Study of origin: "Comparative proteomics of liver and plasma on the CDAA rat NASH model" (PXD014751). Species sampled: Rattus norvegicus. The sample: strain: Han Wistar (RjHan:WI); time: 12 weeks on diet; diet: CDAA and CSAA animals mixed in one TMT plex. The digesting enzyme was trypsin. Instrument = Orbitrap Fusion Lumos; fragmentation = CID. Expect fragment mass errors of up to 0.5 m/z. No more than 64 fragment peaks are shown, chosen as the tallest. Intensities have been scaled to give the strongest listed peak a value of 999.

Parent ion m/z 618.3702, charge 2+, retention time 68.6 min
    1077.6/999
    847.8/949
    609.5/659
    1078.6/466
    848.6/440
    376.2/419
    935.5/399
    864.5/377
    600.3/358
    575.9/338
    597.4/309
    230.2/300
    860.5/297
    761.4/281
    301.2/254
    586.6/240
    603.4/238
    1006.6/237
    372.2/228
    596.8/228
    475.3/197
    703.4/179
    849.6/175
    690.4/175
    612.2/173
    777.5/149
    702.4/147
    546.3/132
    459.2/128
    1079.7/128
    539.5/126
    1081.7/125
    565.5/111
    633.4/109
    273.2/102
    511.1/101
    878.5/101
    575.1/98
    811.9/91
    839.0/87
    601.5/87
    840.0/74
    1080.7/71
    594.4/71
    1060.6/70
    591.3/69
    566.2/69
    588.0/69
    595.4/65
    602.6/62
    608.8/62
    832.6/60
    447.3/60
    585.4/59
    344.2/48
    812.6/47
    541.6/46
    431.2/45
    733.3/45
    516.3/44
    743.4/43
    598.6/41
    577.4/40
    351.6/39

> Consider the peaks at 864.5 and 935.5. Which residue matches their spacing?
The gap comes to 71.0. The residue that fits is alanine (A), residue mass 71.0.

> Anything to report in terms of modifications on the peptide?
Yes. To report: a TMT 6/10/11-plex tag on the N-terminus and a TMT 6/10/11-plex tag on K8.

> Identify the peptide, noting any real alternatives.
[TMT6plex]-AASSSQVK[TMT6plex] (prob. 99%)

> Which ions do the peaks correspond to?
376.2: y1, 475.3: y2, 603.4: y3, 690.4: y4, 777.5: y5, 864.5: y6, 935.5: y7, 301.2: b1, 372.2: b2, 459.2: b3, 546.3: b4, 633.4: b5, 761.4: b6, 860.5: b7, 585.4: y3-18, 743.4: b6-18, 273.2: a1, 344.2: a2, 431.2: a3, 733.3: a6, 609.5: parent-18^2

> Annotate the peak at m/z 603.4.
The peak at m/z 603.4 is assigned to y3, which represents the last 3 residues (QVK), charge 1+.